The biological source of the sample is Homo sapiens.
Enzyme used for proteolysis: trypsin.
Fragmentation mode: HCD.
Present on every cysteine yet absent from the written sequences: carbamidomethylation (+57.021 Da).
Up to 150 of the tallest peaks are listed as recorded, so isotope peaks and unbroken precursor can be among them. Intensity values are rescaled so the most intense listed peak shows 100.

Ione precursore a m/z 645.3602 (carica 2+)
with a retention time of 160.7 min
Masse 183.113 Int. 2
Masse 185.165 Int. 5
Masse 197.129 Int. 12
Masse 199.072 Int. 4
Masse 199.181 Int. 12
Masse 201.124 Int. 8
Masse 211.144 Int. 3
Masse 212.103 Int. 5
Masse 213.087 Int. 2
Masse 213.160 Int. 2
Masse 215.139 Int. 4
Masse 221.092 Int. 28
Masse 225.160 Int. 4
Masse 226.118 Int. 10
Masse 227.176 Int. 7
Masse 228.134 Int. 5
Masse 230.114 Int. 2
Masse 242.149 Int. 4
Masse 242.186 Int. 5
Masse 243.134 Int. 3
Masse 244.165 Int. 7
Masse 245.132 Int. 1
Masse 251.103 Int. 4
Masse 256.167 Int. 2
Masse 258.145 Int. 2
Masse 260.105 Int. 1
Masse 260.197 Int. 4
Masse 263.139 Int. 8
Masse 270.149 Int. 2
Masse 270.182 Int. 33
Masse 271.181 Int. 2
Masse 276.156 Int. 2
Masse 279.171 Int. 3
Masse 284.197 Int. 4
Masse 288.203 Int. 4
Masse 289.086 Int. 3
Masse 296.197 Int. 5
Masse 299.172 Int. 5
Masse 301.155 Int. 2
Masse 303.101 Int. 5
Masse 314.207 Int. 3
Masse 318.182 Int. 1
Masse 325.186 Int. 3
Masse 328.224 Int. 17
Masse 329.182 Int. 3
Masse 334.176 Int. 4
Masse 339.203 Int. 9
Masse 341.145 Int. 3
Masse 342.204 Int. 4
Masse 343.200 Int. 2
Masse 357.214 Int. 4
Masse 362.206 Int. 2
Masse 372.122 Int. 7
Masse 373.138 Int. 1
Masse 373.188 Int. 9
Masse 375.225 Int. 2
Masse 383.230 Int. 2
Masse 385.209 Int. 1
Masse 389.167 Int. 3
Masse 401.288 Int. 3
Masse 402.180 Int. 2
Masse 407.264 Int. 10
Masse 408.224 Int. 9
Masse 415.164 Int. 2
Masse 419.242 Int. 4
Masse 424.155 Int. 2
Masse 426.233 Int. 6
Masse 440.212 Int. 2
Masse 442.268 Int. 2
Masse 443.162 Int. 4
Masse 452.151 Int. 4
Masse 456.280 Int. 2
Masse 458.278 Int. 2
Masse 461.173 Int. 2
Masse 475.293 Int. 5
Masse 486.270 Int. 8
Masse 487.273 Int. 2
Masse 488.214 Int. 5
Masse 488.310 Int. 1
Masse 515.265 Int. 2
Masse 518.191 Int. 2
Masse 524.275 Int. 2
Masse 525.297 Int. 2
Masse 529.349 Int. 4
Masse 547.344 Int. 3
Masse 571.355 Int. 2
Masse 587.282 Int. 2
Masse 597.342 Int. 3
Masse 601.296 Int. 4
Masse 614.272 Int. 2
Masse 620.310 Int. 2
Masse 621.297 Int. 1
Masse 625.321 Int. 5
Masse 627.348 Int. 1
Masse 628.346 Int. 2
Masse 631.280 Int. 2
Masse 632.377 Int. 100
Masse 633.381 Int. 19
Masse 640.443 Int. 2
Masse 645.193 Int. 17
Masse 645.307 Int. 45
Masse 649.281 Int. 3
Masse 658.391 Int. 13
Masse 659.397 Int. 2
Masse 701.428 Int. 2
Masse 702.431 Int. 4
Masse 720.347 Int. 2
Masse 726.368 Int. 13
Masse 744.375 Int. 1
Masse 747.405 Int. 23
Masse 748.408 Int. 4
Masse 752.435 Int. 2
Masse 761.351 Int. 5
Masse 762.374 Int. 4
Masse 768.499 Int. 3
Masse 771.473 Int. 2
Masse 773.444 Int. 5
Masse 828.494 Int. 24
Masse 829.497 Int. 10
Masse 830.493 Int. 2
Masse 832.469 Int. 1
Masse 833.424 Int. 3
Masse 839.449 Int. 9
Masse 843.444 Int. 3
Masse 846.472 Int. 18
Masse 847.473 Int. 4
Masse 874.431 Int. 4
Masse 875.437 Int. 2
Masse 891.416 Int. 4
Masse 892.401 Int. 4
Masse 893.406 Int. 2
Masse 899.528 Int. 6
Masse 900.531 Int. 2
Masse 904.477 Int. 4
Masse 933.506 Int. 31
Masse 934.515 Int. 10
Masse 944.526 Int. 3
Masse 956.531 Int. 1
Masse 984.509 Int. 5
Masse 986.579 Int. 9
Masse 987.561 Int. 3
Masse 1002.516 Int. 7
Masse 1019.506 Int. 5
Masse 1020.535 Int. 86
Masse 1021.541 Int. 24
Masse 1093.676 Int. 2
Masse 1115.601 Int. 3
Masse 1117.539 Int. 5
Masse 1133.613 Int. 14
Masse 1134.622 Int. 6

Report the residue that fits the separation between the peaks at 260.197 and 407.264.
A gap of 147.067 fits phenylalanine (F), residue mass 147.068.

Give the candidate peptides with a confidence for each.
[Carbamyl]-LISSVDPQFLK - 99%

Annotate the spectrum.
183.113 internal IS-H2O; 201.124 internal IS; 213.087 internal DP; 226.118 internal PQ; 242.186 a2; 260.197 y2; 270.182 b2; 339.203 b3-H2O; 341.145 internal DPQ; 357.214 b3; 373.188 internal PQF; 389.167 internal SSVD; 407.264 y3; 426.233 b4-H2O; 440.212 internal VDPQ; 486.270 internal PQFL; 487.273 internal PQFL M+1; 488.214 internal DPQF; 632.377 y5; 633.381 y5 M+1; 747.405 y6; 748.408 y6 M+1; 846.472 y7; 847.473 y7 M+1; 933.506 y8; 934.515 y8 M+1; 1020.535 y9; 1021.541 y9 M+1; 1115.601 y10-H2O; 1133.613 y10; 1134.622 y10 M+1

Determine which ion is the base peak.
The signal at m/z 632.377 corresponds to y5, namely the last 5 residues (PQFLK), charge 1+.